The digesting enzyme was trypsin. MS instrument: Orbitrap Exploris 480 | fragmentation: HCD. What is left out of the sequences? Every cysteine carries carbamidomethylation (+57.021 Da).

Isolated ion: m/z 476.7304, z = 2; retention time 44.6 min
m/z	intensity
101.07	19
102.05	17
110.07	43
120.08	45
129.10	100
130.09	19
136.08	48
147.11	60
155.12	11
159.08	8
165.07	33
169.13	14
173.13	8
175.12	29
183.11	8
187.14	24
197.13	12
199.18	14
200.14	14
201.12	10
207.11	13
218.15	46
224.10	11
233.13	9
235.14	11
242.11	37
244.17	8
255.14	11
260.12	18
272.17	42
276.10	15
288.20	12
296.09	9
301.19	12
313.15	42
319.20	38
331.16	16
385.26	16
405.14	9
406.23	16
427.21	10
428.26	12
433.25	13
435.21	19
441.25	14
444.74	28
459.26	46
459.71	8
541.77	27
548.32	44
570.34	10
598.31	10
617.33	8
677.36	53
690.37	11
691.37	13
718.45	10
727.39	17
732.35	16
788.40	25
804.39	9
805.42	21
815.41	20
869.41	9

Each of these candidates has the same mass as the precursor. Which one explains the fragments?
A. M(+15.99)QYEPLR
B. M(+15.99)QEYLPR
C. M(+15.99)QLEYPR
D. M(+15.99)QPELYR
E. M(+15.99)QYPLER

B, that is, M(+15.99)QEYLPR. Looking at matched b and y ions, we get 6 for A, 8 for B, 5 for C, 4 for D and 4 for E.

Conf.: very high
Fragment matches:
175.12  y1
272.17  y2
385.26  y3
548.32  y4
677.36  y5
805.42  y6
276.10  b2
405.14  b3
255.14  y2-NH3
788.40  y6-NH3
101.07  Q immonium
102.05  E immonium
136.08  Y immonium